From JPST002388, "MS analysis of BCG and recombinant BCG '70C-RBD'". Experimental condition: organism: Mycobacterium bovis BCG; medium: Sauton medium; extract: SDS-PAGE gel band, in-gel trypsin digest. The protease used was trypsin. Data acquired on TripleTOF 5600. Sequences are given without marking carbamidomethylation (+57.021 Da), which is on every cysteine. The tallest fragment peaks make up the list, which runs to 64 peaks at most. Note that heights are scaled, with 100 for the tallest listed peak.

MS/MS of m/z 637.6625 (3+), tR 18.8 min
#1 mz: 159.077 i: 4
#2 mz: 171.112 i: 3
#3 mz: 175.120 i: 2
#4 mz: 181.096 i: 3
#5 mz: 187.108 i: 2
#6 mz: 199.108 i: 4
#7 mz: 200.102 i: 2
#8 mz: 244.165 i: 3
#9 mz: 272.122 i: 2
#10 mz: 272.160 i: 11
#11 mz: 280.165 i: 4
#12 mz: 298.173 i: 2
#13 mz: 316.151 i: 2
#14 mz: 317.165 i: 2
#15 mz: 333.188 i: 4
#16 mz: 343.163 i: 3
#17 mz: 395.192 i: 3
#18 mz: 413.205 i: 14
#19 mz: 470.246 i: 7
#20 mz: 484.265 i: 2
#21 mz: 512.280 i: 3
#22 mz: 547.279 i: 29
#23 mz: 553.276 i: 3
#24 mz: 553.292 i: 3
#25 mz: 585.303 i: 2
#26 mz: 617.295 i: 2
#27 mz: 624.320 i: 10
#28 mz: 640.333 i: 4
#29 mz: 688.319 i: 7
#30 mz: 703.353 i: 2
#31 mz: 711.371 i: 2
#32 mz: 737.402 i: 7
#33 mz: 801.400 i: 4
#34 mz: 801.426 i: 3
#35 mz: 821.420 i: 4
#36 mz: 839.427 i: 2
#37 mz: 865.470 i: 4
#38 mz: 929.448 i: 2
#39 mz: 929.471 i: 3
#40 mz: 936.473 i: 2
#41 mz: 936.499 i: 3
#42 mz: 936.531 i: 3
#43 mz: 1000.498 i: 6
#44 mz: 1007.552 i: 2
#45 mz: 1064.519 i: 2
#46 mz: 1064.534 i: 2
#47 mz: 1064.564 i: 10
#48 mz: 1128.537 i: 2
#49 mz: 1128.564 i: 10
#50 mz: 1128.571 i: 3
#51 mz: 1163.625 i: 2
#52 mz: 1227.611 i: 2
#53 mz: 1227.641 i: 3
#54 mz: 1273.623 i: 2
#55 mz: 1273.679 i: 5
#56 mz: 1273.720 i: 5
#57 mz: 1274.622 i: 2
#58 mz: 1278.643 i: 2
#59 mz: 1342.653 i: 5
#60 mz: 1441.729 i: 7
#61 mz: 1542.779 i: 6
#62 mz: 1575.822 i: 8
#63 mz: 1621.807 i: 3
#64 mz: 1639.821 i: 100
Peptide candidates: {"TGIPTVDVGAAQLAM[Oxidation]HSAR": 0.99}
Modified residues: oxidation on M15
Calculated monoisotopic mass: 1909.9680 Da
Bond coverage: 14 of 18
Measured neutral mass: 1909.966 Da
Stretches of unproven order: T1-G2, T5-V6, G9-A10, S17-A18
What each peak is: y1 (175.12), y3 (333.19), y4 (470.25), y5 (617.30), y6 (688.32), y7 (801.40), y8 (929.47), y9 (1000.50), y11 (1128.56), y12 (1227.61), y13 (1342.65), y15 (1542.78), y16 (1639.82), y16 3+ (547.28), b2 (159.08), b3 (272.16), b15 (1441.73), y6-CH4SO (624.32), y7-CH4SO (737.40), y8-CH4SO (865.47), y9-CH4SO (936.50), y11-CH4SO (1064.56), y12-CH4SO (1163.63), y16-CH4SO (1575.82), y16-H2O (1621.81), a3 (244.17), internal GI (171.11), internal PT-H2O (181.10), internal PT (199.11), internal AQ (200.10), internal DVG (272.12), internal TVD (316.15), internal DVGA (343.16), internal PTVD (413.21)